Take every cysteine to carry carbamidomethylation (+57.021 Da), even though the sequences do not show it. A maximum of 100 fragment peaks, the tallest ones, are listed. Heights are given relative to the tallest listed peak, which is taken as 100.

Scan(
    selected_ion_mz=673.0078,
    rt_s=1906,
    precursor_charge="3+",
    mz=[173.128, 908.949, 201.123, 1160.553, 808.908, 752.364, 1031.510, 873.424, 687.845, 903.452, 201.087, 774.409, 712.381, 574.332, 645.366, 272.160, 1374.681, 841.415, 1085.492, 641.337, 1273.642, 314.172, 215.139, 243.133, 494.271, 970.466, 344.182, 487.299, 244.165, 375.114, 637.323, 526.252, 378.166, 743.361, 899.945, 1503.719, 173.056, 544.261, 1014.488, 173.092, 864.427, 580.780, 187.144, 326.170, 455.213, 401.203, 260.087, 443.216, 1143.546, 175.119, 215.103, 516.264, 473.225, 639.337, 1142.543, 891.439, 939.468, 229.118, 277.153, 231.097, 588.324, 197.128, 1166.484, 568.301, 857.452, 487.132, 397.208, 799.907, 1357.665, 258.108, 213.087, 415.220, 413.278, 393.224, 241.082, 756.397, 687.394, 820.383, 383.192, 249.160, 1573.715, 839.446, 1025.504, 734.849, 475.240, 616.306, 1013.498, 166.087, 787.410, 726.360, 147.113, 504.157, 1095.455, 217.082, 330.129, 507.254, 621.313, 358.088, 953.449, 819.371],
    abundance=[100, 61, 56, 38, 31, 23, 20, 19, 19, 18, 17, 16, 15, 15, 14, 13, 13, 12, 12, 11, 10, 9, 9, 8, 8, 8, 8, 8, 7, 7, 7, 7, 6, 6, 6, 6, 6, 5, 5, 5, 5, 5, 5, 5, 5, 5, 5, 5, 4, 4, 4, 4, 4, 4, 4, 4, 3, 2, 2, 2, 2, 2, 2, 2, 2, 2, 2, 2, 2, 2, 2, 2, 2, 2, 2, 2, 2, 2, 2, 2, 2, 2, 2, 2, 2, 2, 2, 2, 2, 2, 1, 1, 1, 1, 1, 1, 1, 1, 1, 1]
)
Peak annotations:
y1 147.11
internal AE-CO 173.09
a2 173.13
internal TI-CO 187.14
internal TI-H2O 197.13
internal AE 201.09
b2 201.12
internal ET-H2O 213.09
internal TI 215.14
internal ET 231.10
internal EL 243.13
y2 244.17
internal EQ 258.11
b3 272.16
internal LAE 314.17
internal LET-H2O 326.17
internal EEA 330.13
internal LET 344.18
b4-H2O 383.19
b4 401.20
internal AELE 443.22
internal ELET 473.23
y4 487.30
y9-H2O(2+) 507.25
y9(2+) 516.26
y5 574.33
y10(2+) 580.78
y11(2+) 637.32
y6 645.37
y12(2+) 687.85
b7-H2O 726.36
y13-H2O(2+) 743.36
y13(2+) 752.36
y7-H2O 756.40
y7 774.41
y14-H2O(2+) 799.91
y14(2+) 808.91
b8-H2O 839.45
b8 857.45
y15-H2O(2+) 864.43
y15(2+) 873.42
y16-H2O(2+) 899.95
y8 903.45
y16(2+) 908.95
y9-H2O 1013.50
y9-NH3 1014.49
y9 1031.51
y10-H2O 1142.54
y10-H2O isotope 1143.55
y10 1160.55
y11 1273.64
y12-NH3 1357.67
y12 1374.68
y13 1503.72
Proposed sequence: SLAELETIEQEEASSRPK (prob. 99%)
Precursor error: +0.2 ppm | Share of listed intensity explained: 78% | Source protein: Sodium-dependent neutral amino acid transporter B(0)AT1 (SLC6A19, Q695T7) | Location: 17-34 | Taxon: Homo sapiens | Precursor neutral mass: 2016.002 Da | Order not shown by the fragments: S1-L2, S15-R16

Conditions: Organism: Homo sapiens. Conditions of this sample: run type: fraction series; strain: Hep3B; material: cells; health: hepatocellular carcinoma; method: Q Exactive, data-dependent LC-MS/MS; fraction: fraction 18. Ion dissociation was performed by HCD.